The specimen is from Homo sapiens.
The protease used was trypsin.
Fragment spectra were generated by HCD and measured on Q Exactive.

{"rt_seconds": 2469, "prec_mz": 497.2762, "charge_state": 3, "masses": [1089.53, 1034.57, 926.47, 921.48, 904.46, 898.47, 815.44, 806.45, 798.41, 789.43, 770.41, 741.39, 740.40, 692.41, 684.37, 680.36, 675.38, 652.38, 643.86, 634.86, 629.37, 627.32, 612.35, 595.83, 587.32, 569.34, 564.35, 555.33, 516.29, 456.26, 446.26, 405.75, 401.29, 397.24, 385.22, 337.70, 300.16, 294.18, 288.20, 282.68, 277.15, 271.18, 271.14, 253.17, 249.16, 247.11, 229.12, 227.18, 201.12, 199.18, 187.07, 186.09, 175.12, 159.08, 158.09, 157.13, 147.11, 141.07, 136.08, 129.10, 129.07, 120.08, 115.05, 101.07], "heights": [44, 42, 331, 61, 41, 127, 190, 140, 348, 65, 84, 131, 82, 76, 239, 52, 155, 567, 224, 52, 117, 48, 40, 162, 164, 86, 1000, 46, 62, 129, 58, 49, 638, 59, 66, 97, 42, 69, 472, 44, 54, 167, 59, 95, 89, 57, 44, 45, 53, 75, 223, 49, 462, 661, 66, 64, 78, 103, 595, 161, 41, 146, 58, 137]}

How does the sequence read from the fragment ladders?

For the precursor at m/z 497.2762 in charge state 3+, the neutral mass is 1488.807 Da.

y ladder (C-terminus first), start = water + proton (19.018):
y1 175.12: +156.10 = R
y2 288.20: +113.08 = L/I
y3 401.29: +113.09 = L/I
y4 564.35: +163.06 = Y
y5 692.41: +128.06 = Q
y? 806.45: +114.04 = a mass that would fit N, or G + G
y? 921.48: +115.03 = D
y? 1034.57: +113.09 = L/I
Subtract the last y ion from the whole peptide (MH+): 455.24 = a gap, left open

Stepping through the b ions from the N-terminus, beginning from a proton (1.007):
b? 187.07: +186.06 = a gap that may be W, or A + D, or E + G (this step gives no order)
b? 300.16: +113.09 = L/I
b? 456.26: +156.10 = R
b? 569.34: +113.08 = L/I
b? 684.37: +115.03 = D
b? 741.39: +57.02 = G
b? 798.41: +57.02 = G
b? 926.47: +128.06 = Q
b? 1089.53: +163.06 = Y
Gap from the last b ion to MH+ - H2O: 382.27 = a gap, left open

That gives [gap 186.06]LRLDGGQYLLR; these steps do not settle the rest. L is written for L/I.

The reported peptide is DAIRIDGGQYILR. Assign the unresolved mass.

DA accounts for the 186.06 gap (calc. 186.064).
Its calculated mass is 1488.805 Da, and the precursor gives 1488.807.

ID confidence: confident, 99%
Annotation:
  101.07 imm. Q
  115.05 GG internal
  136.08 imm. Y
  158.09 y1-NH3
  159.08 a2
  175.12 y1
  186.09 GQ internal
  187.07 b2
  199.18 IL-CO internal
  201.12 ID-CO internal
  227.18 IL internal
  229.12 ID internal
  249.16 YI-CO internal
  271.18 y2-NH3
  277.15 YI internal
  282.68 y4^2
  288.20 y2
  300.16 b3
  385.22 RID internal
  401.29 y3
  456.26 b4
  564.35 y4
  569.34 b5
  587.32 y10-NH3^2
  595.83 y10^2
  643.86 y11-NH3^2
  652.38 y11^2
  675.38 y5-NH3
  684.37 b6
  692.41 y5
  741.39 b7
  770.41 a8
  789.43 y7-NH3
  798.41 b8
  806.45 y7
  898.47 a9
  921.48 y8
  926.47 b9
  1034.57 y9
  1089.53 b10